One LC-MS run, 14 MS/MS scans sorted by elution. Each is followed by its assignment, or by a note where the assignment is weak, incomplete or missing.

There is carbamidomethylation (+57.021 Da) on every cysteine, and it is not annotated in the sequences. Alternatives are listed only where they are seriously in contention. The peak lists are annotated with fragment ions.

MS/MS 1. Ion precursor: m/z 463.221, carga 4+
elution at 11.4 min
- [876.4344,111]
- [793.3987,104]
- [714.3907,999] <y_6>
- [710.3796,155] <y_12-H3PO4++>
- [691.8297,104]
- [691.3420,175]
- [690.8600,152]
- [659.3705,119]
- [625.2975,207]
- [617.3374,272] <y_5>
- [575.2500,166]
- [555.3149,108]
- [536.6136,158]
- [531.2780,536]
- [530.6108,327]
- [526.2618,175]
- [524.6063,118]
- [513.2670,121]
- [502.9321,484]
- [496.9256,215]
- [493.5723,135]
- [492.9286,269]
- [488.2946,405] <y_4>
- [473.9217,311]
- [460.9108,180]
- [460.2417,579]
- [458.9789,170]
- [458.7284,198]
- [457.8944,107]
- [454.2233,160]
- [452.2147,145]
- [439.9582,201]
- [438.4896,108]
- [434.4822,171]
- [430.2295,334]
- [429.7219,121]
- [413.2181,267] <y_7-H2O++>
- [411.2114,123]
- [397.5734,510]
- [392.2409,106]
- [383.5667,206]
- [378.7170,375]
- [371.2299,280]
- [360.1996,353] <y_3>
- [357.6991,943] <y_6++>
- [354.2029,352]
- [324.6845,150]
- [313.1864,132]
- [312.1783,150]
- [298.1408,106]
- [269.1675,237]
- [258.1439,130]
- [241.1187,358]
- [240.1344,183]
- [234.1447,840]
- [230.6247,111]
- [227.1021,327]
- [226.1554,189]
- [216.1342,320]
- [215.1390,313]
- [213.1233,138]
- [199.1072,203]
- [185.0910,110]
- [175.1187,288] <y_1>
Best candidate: GSTSS(ph)TRLHEPEKNAR
Reliability: 0.40
Lower-ranked matches: GSTSST(ph)RLHEPEKNAR (0.20); GS(ph)TSSTRLHEPEKNAR (0.10); GSTS(ph)STRLHEPEKNAR (0.10)
Precursor neutral mass: 1848.855 Da

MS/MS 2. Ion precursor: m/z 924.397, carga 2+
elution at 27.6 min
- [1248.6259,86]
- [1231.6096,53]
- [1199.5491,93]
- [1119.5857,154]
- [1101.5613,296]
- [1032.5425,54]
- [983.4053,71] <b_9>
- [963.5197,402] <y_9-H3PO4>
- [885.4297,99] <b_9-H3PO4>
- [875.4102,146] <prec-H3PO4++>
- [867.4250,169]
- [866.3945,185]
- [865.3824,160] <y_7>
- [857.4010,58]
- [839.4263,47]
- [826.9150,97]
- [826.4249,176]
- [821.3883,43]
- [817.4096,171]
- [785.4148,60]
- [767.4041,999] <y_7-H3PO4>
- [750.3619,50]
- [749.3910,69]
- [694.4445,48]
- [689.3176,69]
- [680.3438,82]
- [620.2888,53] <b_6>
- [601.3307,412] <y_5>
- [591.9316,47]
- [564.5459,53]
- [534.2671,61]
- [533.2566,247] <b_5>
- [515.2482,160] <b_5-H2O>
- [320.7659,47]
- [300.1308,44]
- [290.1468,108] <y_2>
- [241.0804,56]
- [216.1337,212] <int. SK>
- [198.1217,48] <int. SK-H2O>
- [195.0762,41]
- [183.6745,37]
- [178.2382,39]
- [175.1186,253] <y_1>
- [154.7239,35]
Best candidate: TSSKESS(ph)PVPS(ph)PTLDR
Reliability: 0.90
Lower-ranked matches: none found
Explained intensity: 57%; Precursor neutral mass: 1846.779 Da

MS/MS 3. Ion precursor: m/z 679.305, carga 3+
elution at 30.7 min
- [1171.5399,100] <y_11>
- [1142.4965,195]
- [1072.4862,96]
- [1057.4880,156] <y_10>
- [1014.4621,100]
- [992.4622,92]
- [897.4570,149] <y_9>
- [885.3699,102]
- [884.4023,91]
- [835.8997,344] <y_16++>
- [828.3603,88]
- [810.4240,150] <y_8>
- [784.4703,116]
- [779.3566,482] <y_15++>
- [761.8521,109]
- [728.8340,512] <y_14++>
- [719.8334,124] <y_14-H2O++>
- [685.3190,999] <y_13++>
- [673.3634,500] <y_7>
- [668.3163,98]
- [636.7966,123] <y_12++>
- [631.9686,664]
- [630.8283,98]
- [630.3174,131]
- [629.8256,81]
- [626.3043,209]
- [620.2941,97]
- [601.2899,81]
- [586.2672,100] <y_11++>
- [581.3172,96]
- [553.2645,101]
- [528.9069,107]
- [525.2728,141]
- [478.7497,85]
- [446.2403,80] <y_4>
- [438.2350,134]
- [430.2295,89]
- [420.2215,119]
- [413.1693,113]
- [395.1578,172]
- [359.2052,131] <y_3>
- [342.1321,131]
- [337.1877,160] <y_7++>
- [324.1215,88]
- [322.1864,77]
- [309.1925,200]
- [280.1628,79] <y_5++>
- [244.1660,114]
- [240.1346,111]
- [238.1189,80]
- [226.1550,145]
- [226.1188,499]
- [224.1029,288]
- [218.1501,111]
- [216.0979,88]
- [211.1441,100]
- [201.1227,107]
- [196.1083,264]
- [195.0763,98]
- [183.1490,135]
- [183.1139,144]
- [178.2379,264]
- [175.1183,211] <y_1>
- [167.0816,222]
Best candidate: TS(ph)PLTSPTNCSHGGLSPSR
Reliability: 0.80
Lower-ranked matches: T(ph)SPLTSPTNCSHGGLSPSR (0.15)
Precursor neutral mass: 2034.893 Da

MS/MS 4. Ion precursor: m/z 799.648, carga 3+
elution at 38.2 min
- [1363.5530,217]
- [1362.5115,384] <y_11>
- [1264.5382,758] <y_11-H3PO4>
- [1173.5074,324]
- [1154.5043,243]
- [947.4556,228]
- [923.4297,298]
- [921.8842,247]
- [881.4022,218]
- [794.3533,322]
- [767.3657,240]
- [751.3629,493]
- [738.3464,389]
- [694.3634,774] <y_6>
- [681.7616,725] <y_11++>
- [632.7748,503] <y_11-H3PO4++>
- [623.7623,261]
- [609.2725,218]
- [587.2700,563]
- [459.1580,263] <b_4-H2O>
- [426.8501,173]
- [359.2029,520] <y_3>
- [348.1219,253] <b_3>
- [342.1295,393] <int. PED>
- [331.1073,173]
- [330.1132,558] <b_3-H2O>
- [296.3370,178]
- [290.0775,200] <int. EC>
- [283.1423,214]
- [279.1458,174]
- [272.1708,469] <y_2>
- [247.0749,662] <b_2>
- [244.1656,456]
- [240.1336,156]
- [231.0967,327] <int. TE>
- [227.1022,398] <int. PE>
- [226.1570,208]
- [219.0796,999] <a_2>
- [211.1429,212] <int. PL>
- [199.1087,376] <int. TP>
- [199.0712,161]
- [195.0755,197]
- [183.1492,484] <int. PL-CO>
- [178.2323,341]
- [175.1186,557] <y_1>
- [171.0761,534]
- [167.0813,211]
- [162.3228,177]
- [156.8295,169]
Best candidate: DMTECSTPLPEDCS(ph)PTHSPR
Reliability: 0.90
Lower-ranked matches: none found
Explained intensity: 56%; Precursor neutral mass: 2395.922 Da

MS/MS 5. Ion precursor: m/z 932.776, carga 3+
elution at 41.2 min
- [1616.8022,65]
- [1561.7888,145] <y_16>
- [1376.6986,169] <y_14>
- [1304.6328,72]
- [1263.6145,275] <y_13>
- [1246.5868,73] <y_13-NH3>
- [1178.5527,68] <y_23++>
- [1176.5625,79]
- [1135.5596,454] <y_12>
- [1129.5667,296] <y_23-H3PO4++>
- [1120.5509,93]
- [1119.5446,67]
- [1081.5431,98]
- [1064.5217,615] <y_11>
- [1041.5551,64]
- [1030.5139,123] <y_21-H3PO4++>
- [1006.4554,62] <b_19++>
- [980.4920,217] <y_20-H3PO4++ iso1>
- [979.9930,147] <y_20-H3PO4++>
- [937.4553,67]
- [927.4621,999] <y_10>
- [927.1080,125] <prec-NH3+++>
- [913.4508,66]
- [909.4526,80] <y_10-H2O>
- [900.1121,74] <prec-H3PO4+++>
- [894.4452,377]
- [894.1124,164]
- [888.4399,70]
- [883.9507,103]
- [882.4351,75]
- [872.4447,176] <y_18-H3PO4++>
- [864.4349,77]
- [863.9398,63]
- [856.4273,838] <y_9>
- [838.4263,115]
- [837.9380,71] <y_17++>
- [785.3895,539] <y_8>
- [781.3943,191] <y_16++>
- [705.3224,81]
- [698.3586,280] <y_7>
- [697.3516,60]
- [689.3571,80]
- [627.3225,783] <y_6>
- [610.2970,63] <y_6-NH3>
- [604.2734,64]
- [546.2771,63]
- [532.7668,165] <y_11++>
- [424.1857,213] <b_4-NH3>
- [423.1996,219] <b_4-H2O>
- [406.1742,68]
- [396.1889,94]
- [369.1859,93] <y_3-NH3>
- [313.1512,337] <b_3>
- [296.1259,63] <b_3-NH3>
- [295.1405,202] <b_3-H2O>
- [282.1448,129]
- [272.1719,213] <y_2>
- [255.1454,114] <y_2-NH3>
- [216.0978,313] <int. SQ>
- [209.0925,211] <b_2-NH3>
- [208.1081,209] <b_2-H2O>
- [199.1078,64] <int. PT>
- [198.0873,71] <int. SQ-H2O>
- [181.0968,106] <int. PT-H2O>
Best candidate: QPSQPTTSQS(ph)LGQLQAHAASAPGSNPR
Reliability: 0.80
Lower-ranked matches: QPSQPTTS(ph)QSLGQLQAHAASAPGSNPR (0.15)
Precursor neutral mass: 2795.306 Da

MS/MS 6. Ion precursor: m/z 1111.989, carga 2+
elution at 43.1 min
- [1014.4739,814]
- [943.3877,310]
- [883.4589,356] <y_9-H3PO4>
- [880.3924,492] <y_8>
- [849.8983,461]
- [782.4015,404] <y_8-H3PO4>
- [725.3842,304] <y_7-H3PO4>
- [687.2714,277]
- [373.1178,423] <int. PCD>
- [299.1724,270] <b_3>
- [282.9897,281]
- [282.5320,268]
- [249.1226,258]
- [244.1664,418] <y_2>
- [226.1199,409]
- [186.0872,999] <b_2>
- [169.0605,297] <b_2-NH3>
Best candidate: ANIEPCDSQVQTGPDSLS(ph)PK
Reliability: 0.75
Lower-ranked matches: ANIEPCDSQVQTGPDS(ph)LSPK (0.15)
Precursor neutral mass: 2221.963 Da

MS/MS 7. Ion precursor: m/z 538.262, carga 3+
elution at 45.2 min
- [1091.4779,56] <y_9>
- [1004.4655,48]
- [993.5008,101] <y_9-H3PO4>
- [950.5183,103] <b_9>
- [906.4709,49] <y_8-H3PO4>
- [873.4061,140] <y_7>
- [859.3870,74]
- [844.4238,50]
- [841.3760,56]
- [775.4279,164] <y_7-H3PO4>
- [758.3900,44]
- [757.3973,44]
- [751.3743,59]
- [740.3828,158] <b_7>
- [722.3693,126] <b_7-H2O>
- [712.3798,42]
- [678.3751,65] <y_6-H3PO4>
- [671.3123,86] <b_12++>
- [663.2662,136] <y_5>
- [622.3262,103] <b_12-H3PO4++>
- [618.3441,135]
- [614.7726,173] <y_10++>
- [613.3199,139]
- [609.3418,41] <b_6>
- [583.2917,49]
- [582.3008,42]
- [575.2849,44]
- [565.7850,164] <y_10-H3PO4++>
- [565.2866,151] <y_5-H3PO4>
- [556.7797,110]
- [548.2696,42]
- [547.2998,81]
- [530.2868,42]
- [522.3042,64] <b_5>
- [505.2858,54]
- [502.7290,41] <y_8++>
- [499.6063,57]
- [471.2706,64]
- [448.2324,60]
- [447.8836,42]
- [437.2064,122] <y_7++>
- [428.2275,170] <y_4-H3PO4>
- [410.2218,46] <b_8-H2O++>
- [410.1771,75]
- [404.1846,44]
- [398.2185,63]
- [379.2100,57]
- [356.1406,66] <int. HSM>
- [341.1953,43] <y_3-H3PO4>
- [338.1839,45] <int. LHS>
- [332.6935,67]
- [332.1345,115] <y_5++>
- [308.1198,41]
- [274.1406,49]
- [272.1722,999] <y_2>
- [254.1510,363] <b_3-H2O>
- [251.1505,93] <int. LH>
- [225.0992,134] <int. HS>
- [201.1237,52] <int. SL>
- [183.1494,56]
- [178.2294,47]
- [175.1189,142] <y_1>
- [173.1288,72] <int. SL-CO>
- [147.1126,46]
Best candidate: ASLLHSMPLHSS(ph)PR
Reliability: 0.98
Lower-ranked matches: none found
Explained intensity: 69%; Precursor neutral mass: 1611.764 Da

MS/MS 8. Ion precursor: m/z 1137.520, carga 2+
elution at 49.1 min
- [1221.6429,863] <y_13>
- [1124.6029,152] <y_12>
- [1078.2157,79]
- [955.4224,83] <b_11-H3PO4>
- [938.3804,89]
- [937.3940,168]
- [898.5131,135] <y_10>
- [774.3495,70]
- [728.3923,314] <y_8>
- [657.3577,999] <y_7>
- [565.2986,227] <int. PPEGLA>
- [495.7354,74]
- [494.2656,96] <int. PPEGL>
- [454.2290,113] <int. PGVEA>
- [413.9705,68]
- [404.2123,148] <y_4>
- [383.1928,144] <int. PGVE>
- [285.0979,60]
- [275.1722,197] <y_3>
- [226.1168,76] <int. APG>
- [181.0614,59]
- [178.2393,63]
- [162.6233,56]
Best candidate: SQGGGDSVS(ph)PTPPEGLAPGVEAGK
Reliability: 0.60
Lower-ranked matches: SQGGGDSVSPT(ph)PPEGLAPGVEAGK (0.10); SQGGGDS(ph)VSPTPPEGLAPGVEAGK (0.10); S(ph)QGGGDSVSPTPPEGLAPGVEAGK (0.05)
Precursor neutral mass: 2273.025 Da

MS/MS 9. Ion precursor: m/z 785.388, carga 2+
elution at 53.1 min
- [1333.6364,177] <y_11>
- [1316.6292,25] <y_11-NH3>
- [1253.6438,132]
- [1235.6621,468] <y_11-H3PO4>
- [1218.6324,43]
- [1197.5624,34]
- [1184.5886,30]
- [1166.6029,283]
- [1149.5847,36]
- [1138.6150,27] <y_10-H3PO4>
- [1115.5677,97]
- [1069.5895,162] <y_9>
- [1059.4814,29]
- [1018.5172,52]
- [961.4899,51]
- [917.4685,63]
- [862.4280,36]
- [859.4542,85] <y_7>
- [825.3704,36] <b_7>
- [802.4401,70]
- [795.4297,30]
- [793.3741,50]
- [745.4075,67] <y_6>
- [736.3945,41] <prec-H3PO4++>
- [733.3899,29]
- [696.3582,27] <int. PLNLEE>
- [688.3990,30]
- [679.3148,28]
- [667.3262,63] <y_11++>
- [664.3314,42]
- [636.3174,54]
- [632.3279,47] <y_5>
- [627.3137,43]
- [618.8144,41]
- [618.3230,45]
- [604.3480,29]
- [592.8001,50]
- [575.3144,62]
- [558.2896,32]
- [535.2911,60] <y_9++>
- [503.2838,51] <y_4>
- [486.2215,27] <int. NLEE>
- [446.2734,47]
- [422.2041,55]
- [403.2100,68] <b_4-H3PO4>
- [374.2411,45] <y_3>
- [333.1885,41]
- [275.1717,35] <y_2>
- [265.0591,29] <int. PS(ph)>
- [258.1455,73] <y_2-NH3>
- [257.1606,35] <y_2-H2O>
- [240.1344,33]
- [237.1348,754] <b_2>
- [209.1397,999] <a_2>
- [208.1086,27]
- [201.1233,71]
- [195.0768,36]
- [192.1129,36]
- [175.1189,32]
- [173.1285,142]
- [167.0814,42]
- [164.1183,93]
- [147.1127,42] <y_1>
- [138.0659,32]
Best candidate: HVPS(ph)PLNLEEVQK
Reliability: 0.99
Lower-ranked matches: none found
Explained intensity: 61%; Precursor neutral mass: 1568.761 Da

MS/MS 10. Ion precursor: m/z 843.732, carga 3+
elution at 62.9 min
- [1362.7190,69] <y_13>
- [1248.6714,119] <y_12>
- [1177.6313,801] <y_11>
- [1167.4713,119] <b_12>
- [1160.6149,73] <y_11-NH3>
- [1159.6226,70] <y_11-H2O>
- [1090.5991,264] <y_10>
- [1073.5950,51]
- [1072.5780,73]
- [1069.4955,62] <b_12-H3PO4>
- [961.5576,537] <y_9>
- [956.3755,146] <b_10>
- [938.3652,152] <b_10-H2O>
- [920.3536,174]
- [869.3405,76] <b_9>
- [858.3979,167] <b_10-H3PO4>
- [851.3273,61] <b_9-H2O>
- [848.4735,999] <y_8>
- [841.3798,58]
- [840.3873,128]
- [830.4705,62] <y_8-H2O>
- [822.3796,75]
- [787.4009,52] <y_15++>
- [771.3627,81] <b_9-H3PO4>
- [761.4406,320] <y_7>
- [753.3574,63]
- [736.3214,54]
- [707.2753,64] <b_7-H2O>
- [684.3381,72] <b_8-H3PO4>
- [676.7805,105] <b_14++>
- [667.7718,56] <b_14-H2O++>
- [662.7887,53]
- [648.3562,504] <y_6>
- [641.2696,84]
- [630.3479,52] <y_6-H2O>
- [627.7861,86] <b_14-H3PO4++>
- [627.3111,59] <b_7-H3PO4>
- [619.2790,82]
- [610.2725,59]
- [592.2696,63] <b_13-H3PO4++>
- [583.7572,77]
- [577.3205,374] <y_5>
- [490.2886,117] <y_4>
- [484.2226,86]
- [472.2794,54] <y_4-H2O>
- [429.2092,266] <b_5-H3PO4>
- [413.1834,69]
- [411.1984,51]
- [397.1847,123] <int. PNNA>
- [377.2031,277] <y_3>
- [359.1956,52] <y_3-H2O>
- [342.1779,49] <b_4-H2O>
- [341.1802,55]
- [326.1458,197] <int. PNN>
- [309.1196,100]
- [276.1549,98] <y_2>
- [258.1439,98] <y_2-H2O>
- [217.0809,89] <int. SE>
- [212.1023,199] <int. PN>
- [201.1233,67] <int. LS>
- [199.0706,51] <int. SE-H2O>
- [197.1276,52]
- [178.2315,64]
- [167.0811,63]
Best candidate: SSKGS(ph)PTGSSPNNASELSLASLTEK
Reliability: 0.70
Lower-ranked matches: SS(ph)KGSPTGSSPNNASELSLASLTEK (0.25)
Precursor neutral mass: 2528.174 Da

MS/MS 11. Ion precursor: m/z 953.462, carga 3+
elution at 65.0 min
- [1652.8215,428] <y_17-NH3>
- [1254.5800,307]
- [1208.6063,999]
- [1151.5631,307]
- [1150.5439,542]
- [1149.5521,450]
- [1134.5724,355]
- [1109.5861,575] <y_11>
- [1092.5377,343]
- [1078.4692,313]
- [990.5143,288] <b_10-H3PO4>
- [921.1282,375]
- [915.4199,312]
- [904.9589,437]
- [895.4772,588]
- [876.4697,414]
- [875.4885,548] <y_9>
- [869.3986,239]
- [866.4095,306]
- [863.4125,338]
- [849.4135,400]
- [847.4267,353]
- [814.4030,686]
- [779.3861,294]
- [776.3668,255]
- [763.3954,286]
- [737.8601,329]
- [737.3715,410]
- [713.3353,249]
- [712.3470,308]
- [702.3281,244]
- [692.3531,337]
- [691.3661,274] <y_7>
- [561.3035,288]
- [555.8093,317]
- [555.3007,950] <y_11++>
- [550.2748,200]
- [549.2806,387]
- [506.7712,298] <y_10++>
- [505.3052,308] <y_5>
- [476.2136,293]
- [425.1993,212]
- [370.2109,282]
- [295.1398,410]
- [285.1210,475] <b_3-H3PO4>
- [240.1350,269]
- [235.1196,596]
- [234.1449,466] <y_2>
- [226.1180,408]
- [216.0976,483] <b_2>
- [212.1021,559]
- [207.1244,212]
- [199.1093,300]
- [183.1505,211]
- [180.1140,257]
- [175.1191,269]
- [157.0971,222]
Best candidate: SQS(ph)LPHSATVTLSGTSDPHALADSALSK
Reliability: 0.25
Lower-ranked matches: SQSLPHSATVTLS(ph)GTSDPHALADSALSK (0.20); SQSLPHSATVTLSGTS(ph)DPHALADSALSK (0.15); SQSLPHSATVTLSGT(ph)SDPHALADSALSK (0.10)
Precursor neutral mass: 2857.364 Da

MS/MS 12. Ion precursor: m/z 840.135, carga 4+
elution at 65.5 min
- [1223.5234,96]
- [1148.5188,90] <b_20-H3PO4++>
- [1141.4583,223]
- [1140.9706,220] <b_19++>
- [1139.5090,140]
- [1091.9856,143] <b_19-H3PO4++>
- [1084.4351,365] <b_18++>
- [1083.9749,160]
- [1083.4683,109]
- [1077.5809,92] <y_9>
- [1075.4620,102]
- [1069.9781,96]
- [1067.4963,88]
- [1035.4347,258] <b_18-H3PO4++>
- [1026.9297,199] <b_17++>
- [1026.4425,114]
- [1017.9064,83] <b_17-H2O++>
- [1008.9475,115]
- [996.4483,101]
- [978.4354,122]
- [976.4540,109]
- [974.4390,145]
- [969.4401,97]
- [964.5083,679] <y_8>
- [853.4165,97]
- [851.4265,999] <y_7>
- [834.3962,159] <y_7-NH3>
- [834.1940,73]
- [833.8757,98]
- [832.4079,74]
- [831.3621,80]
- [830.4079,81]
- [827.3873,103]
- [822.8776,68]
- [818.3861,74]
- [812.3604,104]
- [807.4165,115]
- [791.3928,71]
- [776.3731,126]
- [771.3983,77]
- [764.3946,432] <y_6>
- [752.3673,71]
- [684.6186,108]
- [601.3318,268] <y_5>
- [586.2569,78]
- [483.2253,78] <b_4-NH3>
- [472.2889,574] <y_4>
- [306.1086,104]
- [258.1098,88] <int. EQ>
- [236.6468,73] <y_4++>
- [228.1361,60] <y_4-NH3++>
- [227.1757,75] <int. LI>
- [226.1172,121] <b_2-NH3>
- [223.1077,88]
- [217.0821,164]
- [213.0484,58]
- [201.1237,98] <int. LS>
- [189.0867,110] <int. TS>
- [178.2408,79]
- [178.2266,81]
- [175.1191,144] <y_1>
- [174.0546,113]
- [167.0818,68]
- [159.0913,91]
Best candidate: NKEQS(ph)EQETSDPERGQEDLILSYEPVTR
Reliability: 0.60
Lower-ranked matches: NKEQSEQETS(ph)DPERGQEDLILSYEPVTR (0.20); NKEQSEQET(ph)SDPERGQEDLILSYEPVTR (0.10)
Precursor neutral mass: 3356.511 Da

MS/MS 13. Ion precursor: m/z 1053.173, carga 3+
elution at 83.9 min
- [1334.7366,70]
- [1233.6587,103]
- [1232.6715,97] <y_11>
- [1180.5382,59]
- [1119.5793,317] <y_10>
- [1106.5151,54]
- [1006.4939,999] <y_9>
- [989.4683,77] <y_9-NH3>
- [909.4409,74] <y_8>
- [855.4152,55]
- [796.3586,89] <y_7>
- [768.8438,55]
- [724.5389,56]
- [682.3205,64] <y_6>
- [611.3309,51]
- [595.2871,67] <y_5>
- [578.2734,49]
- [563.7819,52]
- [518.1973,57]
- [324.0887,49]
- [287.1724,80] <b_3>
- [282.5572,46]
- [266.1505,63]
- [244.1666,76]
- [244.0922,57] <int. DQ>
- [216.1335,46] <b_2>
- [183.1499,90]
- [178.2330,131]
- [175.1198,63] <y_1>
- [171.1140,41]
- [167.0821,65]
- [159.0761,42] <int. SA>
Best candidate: SKAPGS(ph)PVSSLSADQASSSTLLPLNSGEFSR
Reliability: 0.45
Lower-ranked matches: SKAPGSPVSSLSADQAS(ph)SSTLLPLNSGEFSR (0.05); SKAPGSPVS(ph)SLSADQASSSTLLPLNSGEFSR (0.05); SKAPGSPVSSLSADQASS(ph)STLLPLNSGEFSR (0.05)
Precursor neutral mass: 3156.497 Da

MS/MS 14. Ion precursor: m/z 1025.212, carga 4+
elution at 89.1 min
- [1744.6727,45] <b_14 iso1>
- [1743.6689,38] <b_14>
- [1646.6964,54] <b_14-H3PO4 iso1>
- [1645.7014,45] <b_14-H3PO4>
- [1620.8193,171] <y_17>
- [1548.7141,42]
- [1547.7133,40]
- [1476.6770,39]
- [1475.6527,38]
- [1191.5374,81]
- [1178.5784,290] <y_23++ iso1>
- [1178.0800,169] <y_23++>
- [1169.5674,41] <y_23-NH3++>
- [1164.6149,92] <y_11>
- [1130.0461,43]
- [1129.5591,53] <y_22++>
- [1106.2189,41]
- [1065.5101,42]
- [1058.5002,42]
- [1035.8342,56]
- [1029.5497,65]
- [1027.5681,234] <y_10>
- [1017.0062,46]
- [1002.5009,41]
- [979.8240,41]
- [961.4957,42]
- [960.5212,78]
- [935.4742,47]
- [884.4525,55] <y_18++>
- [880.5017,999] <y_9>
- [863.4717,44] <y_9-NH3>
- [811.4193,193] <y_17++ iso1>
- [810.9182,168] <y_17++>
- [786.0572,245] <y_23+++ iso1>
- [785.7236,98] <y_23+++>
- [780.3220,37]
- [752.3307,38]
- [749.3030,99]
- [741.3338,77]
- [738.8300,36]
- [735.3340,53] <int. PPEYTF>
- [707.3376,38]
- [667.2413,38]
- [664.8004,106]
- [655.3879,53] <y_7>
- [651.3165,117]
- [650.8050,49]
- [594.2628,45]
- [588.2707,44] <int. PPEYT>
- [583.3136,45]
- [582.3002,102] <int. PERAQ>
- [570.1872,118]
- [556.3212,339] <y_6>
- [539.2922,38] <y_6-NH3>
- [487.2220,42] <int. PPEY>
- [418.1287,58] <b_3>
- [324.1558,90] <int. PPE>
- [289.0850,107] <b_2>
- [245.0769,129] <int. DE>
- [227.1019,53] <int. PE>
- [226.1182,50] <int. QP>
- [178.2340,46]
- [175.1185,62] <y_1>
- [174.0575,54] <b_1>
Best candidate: (ac)-MDETS(ph)PLVS(ph)PERAQPPEYTFPSGSGAHFPQVPGGAVR
Reliability: 0.70
Lower-ranked matches: (ac)-MDET(ph)SPLVS(ph)PERAQPPEYTFPSGSGAHFPQVPGGAVR (0.10); (ac)-MDET(ph)S(ph)PLVSPERAQPPEYTFPSGSGAHFPQVPGGAVR (0.05)
Precursor neutral mass: 4096.819 Da

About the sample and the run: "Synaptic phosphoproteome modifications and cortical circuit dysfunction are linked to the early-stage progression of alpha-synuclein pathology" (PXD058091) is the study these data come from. The sample material stems from Mus musculus. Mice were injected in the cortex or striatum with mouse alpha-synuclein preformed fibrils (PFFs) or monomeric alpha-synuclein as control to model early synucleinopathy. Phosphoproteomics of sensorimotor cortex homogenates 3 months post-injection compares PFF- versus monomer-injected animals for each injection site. The sample: strain: C57; material: sensorimotor cortex homogenate; treatment: monomeric alpha-synuclein (control); time: 3 months post-injection; extract: phosphopeptide enrichment (PolyMAC). Digestion: trypsin. The mass spectrometer used was Orbitrap Fusion Lumos, with HCD as the fragmentation method.